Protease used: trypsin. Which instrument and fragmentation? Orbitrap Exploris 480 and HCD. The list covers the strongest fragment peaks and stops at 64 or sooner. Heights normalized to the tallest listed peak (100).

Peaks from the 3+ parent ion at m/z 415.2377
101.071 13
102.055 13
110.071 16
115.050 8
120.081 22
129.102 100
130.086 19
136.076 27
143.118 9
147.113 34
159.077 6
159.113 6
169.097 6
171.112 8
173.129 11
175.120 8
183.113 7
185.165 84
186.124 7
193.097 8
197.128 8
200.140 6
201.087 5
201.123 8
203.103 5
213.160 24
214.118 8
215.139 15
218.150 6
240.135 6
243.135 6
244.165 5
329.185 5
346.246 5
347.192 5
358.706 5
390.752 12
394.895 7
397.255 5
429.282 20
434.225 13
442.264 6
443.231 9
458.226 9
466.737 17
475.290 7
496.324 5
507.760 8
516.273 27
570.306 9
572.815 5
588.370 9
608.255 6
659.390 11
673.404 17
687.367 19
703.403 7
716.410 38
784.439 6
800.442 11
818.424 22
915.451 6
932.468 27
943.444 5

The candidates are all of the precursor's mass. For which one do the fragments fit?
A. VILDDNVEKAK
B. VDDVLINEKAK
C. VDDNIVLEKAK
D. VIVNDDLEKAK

VIVNDDLEKAK, labeled D. Counting the matched b and y ions gives 7 for A, 5 for B, 6 for C and 12 for D.

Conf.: 90%
Peak labels: 102.055 is imm E, 129.102 is y1-H2O, 130.086 is y1-NH3, 147.113 is y1, 185.165 is a2, 200.140 is y2-H2O, 201.123 is y2-NH3, 213.160 is b2, 218.150 is y2, 329.185 is internal-EKA, 346.246 is y3, 442.264 is internal-LEKA, 458.226 is y8-NH3 2+, 466.737 is y8 2+, 475.290 is y4, 507.760 is y9-NH3 2+, 516.273 is y9 2+, 572.815 is y10 2+, 588.370 is y5, 703.403 is y6, 818.424 is y7, 915.451 is y8-NH3, 932.468 is y8